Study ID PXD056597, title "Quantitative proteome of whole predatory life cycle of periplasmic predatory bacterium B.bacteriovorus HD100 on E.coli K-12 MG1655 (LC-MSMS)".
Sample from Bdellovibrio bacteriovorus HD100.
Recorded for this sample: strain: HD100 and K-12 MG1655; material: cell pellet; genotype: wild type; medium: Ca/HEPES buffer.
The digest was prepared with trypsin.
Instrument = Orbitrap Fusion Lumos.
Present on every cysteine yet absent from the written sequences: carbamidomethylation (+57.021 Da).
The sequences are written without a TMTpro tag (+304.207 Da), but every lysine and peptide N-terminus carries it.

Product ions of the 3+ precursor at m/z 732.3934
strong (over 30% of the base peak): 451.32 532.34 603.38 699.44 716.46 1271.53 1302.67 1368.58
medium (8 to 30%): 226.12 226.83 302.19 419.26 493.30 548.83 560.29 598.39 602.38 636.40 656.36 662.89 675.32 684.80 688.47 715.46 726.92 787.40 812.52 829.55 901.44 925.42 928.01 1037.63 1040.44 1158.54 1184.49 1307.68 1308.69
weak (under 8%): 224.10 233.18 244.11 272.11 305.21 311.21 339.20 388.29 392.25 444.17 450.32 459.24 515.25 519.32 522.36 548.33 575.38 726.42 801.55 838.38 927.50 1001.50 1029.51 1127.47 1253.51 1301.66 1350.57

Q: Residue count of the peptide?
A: 14 amino acid residues.

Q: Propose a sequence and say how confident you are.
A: STYMNQEPGALTFK
Estimated confidence: almost certain

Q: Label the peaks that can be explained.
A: 226.12 internal-PGA, 305.21 intact tag, 339.20 internal-PGAL, 392.25 b1, 451.32 y1, 493.30 b2, 519.32 y7(2+), 598.39 y2, 656.36 b3, 699.44 y3, 787.40 b4, 812.52 y4, 901.44 b5, 1001.50 a6, 1029.51 b6, 1037.63 y7, 1158.54 b7
Probably mixed in: NLALLPSGSDSYDTFHR/3 at m/z 733.04, with 459.24 y3, 532.34 b2, 560.29 y4, 603.38 b3, 675.32 y5, 716.46 b4, 829.55 b5, 838.38 y6, 925.42 y7, 1040.44 y8, 1184.49 y10, 1271.53 y11, 1368.58 y12